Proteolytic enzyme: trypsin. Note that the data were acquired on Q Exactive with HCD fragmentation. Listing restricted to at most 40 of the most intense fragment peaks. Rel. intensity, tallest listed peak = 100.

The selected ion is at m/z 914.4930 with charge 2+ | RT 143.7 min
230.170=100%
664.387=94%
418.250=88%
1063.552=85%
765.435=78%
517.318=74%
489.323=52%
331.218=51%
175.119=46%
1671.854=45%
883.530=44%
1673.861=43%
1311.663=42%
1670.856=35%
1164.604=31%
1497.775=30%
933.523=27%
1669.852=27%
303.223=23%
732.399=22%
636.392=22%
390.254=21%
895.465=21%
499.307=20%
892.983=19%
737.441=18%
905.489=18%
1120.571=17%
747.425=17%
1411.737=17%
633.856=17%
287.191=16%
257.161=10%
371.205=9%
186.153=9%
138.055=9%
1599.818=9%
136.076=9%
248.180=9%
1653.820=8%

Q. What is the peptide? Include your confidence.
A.
- (+229.16)-TSVFTPAYGSVTNVR (99%)

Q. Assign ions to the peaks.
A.
ion	m/z
tag ion	230.170
b4	664.387
b2	418.250
y10	1063.552
b5	765.435
b3	517.318
a3	489.323
b1	331.218
y1	175.119
y12	1311.663
y11	1164.604
y14	1497.775
b7	933.523
a1	303.223
y7	732.399
a4	636.392
a2	390.254
y8	895.465
b3-H2O	499.307
a5	737.441
parent-H2O^2	905.489
b5-H2O	747.425
y2-NH3	257.161
y3-NH3	371.205
imm Y	136.076

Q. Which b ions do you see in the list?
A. b1, b2, b3, b4, b5 and b7.